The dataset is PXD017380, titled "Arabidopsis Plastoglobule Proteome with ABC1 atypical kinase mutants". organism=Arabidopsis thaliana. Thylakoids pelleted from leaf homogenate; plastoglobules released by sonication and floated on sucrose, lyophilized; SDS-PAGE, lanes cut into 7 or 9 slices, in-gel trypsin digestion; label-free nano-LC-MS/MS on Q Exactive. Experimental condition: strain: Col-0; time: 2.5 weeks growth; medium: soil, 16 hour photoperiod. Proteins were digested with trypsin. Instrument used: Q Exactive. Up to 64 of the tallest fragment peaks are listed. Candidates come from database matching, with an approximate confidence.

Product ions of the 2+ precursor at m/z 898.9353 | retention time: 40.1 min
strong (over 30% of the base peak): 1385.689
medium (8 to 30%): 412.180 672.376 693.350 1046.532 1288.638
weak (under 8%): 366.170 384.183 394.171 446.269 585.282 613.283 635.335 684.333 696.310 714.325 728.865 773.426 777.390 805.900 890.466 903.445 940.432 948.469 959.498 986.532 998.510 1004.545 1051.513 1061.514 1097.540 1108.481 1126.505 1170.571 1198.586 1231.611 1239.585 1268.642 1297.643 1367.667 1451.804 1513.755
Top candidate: EGPGAPGGQSWTPEWLK
Posterior probability: 0.99
Not ruled out: none
Monoisotopic mass: 1795.8529 Da
Precursor mass error: +1.7 ppm
Intensity explained: 73%
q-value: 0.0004
Observed mass: 1795.856 Da
Residues whose order the peaks leave open: E1-G2, G8-Q9, P13-E14, W15-K17
Marked peaks: [(446.269, "y3"), (672.376, "y5"), (773.426, "y6"), (959.498, "y7"), (1046.532, "y8"), (1231.611, "y10"), (1288.638, "y11"), (1385.689, "y12"), (693.350, "y12²⁺"), (728.865, "y13²⁺"), (1513.755, "y14"), (805.900, "y15²⁺"), (412.180, "b5"), (1367.667, "y12-H2O"), (684.333, "y12-H2O²⁺"), (394.171, "b5-H2O"), (1108.481, "b12-NH3")]